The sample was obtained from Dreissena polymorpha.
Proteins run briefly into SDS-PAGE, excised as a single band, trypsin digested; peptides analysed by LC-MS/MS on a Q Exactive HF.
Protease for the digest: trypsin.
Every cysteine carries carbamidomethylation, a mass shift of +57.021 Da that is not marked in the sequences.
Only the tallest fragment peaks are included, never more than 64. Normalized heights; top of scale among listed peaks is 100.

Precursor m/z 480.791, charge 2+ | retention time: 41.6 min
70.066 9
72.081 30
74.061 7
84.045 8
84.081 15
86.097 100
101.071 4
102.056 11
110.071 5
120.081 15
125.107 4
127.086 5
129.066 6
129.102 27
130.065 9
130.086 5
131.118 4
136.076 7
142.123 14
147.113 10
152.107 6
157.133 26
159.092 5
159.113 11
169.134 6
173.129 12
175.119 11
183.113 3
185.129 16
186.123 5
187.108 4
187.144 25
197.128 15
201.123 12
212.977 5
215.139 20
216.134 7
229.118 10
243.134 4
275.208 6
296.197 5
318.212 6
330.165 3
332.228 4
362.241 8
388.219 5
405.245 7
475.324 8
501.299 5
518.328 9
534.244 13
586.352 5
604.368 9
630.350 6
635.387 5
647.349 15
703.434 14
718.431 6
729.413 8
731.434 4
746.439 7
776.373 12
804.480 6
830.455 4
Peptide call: LTVELSK[Carbamyl]K
Conf.: 85%
Lower-ranked matches: none close
Formula: C42H77N11O14 | Matched intensity: 50% | Bond coverage: 5 of 7 | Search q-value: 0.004 | Taxon: Dreissena polymorpha
Peak annotations:
72.081  V immonium
74.061  T immonium
84.045  E-H2O immonium
84.081  K-NH3 immonium
86.097  L/I immonium
102.056  E immonium
129.102  y1-H2O
130.086  y1-NH3
147.113  y1
187.144  a2
197.128  b2-H2O
215.139  b2
296.197  b3-H2O
318.212  y2
330.165  internal TVE
388.219  y3-NH3
405.245  y3
501.299  y4-NH3
518.328  y4
630.350  y5-NH3
729.413  y6-NH3
746.439  y6
830.455  y7-NH3